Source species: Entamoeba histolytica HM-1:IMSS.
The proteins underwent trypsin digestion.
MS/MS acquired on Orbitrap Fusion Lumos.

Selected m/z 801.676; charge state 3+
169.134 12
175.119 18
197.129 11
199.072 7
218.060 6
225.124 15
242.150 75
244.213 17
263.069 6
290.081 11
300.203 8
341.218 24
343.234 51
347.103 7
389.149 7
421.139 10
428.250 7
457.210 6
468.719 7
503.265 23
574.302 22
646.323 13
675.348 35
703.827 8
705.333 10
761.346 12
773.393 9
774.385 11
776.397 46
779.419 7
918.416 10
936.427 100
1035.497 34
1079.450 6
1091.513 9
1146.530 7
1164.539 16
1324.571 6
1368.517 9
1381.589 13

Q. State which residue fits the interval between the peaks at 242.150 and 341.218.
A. Observed 99.068, residue mass 99.068, matched to valine (V).

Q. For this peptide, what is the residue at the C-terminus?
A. That is lysine (K).

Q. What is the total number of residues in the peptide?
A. It has 21 residues.

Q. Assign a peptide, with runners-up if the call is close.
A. {"IQVSAM[Oxidation]DC[Carbamidomethyl]TGC[Carbamidomethyl]EVC[Carbamidomethyl]TTAC[Carbamidomethyl]PVK": "very strong"}

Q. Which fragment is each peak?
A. 343.23 -> y3, 503.27 -> y4, 574.30 -> y5, 675.35 -> y6, 776.40 -> y7, 936.43 -> y8, 468.72 -> y8²⁺, 1035.50 -> y9, 1164.54 -> y10, 1324.57 -> y11, 1381.59 -> y12, 242.15 -> b2, 341.22 -> b3, 428.25 -> b4, 646.32 -> b6, 761.35 -> b7, 1079.45 -> b10, 1368.52 -> b12, 918.42 -> y8-H2O, 1146.53 -> y10-H2O, 225.12 -> b2-NH3, 169.13 -> int. PV-CO, 197.13 -> int. PV, 218.06 -> int. GC[Carbamidomethyl], 263.07 -> int. M[Oxidation]D, 290.08 -> int. C[Carbamidomethyl]E, 347.10 -> int. GC[Carbamidomethyl]E, 389.15 -> int. C[Carbamidomethyl]EV, 421.14 -> int. SAM[Oxidation]D